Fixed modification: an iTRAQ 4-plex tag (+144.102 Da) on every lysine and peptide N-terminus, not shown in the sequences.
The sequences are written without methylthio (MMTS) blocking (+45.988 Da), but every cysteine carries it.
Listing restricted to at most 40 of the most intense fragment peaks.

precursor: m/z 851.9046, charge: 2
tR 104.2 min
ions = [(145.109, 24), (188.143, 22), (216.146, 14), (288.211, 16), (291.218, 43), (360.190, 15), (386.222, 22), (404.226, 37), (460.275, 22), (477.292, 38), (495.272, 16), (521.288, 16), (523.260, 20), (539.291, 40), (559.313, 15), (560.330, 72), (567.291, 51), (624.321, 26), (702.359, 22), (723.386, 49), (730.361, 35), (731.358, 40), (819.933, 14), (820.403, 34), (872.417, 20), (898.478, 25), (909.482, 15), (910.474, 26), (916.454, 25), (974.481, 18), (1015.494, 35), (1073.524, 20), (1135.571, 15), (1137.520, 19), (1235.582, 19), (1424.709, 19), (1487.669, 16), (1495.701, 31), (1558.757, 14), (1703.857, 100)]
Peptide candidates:
- ASTYYWYM(ox)WK (firm)
PTMs: oxidation on M8; Monoisotopic mass: 1701.8105 Da; Bonds covered: 7 of 9; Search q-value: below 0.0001; Observed mass: 1701.795 Da; Residues whose order the peaks leave open: S2-T3, W6-Y7
Interpreted peaks: tag ion 145.109, b1 216.146, y1 291.218, b3-H2O 386.222, b3 404.226, y2-NH3 460.275, y2 477.292, a4 539.291, y3-CH4SO 560.330, b4 567.291, y3 624.321, a5 702.359, b5 730.361, y9 1487.669

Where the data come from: Taxonomy: Acidithiobacillus ferrooxidans ATCC 53993. The sample: strain: ATCC 53993; material: cells; itraq mix: control (114), adapted to 100 mM CdSO4 (115), 60 min shock in 75 mM CdSO4 (116). The proteins were cleaved with trypsin. Measurements were performed with TripleTOF 5600 as the instrument.